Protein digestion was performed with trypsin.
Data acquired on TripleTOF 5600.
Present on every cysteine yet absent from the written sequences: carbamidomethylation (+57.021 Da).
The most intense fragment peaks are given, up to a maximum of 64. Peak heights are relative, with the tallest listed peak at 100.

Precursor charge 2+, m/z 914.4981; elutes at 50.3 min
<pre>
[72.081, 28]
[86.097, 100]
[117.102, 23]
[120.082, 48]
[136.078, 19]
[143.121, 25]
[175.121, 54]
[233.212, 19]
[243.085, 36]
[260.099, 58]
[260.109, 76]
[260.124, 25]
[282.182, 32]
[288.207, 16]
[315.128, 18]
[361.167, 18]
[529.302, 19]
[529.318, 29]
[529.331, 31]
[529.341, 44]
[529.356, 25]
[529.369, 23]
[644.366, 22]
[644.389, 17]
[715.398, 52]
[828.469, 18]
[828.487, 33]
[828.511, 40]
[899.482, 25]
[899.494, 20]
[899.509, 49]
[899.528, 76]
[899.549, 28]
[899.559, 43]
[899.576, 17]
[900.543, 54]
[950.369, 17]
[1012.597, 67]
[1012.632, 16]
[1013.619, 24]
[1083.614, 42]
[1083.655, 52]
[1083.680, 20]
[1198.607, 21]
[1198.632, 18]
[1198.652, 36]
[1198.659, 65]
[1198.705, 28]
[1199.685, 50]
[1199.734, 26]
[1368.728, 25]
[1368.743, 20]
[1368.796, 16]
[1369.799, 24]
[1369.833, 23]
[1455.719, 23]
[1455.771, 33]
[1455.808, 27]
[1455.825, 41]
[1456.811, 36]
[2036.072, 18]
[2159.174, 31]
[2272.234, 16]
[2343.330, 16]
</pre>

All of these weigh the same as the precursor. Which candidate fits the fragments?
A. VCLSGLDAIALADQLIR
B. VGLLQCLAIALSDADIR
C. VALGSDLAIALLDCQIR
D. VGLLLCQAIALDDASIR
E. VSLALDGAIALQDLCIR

A, that is, VCLSGLDAIALADQLIR.

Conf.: 99%
Peak identities: {"y1": 175.121, "y2": 288.207, "y4": 529.341, "y5": 644.366, "y6": 715.398, "y7": 828.487, "y8": 899.528, "y9": 1012.632, "y10": 1083.655, "y11": 1198.659, "y13": 1368.796, "y14": 1455.825, "b2": 260.109, "int(ADQ)": 315.128, "immonium V": 72.081, "immonium L/I": 86.097, "y13 M+1": 1369.799}